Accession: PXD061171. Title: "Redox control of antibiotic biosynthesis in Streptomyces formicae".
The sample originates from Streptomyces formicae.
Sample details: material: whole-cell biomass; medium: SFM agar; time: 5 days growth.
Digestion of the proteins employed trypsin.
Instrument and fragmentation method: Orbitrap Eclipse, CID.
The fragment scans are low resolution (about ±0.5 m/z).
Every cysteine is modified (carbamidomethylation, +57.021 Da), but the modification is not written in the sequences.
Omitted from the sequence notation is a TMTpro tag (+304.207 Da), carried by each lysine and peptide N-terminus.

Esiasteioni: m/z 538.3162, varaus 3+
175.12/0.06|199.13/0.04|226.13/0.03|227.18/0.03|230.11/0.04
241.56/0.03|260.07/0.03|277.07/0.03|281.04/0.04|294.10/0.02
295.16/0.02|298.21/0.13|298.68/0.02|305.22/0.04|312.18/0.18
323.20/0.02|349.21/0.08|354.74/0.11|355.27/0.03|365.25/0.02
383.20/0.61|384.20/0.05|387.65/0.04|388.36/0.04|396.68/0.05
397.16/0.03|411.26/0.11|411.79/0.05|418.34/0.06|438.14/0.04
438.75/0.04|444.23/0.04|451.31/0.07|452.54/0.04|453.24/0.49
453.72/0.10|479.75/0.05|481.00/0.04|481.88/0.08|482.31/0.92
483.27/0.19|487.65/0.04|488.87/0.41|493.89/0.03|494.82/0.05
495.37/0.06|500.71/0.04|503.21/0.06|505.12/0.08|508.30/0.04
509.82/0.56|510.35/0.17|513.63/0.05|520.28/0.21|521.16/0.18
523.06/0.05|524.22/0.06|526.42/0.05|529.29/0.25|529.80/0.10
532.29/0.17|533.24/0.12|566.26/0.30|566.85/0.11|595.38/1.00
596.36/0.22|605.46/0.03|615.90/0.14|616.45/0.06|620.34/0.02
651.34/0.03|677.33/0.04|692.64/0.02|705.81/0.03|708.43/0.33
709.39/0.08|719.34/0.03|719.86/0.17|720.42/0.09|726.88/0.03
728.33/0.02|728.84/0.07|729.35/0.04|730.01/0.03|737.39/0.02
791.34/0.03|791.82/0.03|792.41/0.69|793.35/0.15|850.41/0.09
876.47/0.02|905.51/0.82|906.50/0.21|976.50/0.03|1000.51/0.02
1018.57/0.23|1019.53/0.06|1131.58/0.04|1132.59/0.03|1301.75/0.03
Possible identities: {"IDSGDLLLVAHR": "99%"}
Modified residues: only the fixed ones
Molecular formula: C65[13C]7H122N18[15N]2O21
Calculated monoisotopic mass: 1611.9269 Da
Precursor error: -0.1 ppm
Intensity explained: 66%
Backbone bonds with an ion: 10 of 11
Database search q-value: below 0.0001
Stretches of unproven order: D2-S3
Identified fragments:
595.38 y5
482.31 y4
905.51 b6
792.41 b5
383.20 y3
509.82 b7^2
453.24 b6^2
708.43 y6
566.26 b8^2
1018.57 b7
596.36 y5 iso1
906.50 b6 iso1
483.27 y4 iso1
312.18 y2
719.86 b11^2
793.35 b5 iso1
615.90 b9^2
298.21 y5^2
354.74 y6^2
411.26 y7^2
709.39 y6 iso1
418.34 b1
1019.53 b7 iso1
175.12 y1
384.20 y3 iso1
1131.58 b8
677.33 b4
651.34 b10^2
1301.75 b10
1132.59 b8 iso1
295.16 y2-NH3
620.34 b3
365.25 y3-H2O